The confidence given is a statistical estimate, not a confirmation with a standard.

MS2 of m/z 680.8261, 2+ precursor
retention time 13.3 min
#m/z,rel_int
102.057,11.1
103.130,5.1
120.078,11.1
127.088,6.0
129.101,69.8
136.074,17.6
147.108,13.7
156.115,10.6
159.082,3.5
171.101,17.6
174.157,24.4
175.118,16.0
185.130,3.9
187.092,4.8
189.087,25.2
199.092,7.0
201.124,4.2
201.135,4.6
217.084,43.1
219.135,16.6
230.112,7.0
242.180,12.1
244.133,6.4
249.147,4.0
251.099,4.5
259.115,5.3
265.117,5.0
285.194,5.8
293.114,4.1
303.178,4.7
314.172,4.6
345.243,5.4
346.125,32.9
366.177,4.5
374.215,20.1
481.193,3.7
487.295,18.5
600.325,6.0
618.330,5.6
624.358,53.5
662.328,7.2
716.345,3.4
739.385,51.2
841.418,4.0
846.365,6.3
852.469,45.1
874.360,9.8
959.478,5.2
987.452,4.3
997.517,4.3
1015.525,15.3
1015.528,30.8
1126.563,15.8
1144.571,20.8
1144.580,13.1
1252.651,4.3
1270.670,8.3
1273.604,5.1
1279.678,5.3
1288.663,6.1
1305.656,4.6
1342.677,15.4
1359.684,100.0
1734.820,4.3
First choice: SEEYLDHIAQR 99%
Monoisotopic mass: 1359.6419 Da; Explained intensity: 49%; Bond coverage: 10 of 10; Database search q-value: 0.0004; Observed mass: 1359.638 Da
Identified fragments:
102.06  immonium E
136.07  immonium Y
175.12  y1
185.13  int(IA)
189.09  a2
217.08  b2
265.12  int(EY-CO)
293.11  int(EY)
303.18  y2
346.13  b3
366.18  int(LDH)
374.22  y3
487.30  y4
624.36  y5
739.39  y6
846.37  a7
852.47  y7
874.36  b7
987.45  b8
997.52  y8-H2O
1015.53  y8
1126.56  y9-H2O
1144.57  y9
1273.60  y10

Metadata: The digestion used trypsin.